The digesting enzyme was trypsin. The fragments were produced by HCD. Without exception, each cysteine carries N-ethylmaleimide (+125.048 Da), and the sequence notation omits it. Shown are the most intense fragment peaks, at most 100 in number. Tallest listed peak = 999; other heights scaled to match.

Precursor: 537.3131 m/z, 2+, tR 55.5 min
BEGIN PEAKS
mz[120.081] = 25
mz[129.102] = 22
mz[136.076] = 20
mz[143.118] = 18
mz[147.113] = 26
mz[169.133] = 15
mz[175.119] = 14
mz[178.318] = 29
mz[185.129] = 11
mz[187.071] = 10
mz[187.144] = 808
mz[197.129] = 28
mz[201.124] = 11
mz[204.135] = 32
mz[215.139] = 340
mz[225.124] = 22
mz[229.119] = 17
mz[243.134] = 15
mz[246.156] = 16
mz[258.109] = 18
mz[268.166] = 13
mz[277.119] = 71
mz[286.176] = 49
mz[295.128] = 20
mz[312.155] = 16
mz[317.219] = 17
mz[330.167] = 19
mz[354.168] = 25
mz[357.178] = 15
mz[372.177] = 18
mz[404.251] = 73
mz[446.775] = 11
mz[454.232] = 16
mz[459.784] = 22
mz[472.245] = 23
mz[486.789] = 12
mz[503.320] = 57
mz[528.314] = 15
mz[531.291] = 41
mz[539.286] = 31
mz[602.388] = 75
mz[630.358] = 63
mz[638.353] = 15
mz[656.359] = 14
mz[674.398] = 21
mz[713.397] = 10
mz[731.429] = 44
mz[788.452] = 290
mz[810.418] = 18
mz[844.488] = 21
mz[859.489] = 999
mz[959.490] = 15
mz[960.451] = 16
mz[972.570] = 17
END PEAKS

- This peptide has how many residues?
  It has 11 residues.

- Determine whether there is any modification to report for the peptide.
  No, there is none to report.

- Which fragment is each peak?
  147.113 = y1 +K | 204.135 = y2 +G | 317.219 = y3 +L | 404.251 = y4 +S | 503.320 = y5 +V | 602.388 = y6 +V | 731.429 = y7 +E | 788.452 = y8 +G | 859.489 = y9 +A | 972.570 = y10 +L | 486.789 = y10^2 | 215.139 = b2 +TL | 286.176 = b3 +A | 472.245 = b5 +GE | 129.102 = y1-18 | 197.129 = b2-18 | 268.166 = b3-18 | 454.232 = b5-18 | 187.144 = a2 | 528.314 = p-18^2 | 185.129 = internal LA | 187.071 = internal GE | 201.124 = internal SL | 229.119 = internal EV | 258.109 = internal AGE | 357.178 = internal AGEV

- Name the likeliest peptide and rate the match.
  TLAGEVVSLGK
Conf.: confident
Not ruled out: nothing close

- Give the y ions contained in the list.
  y1, y2, y3, y4, y5, y6, y7, y8, y9 and y10.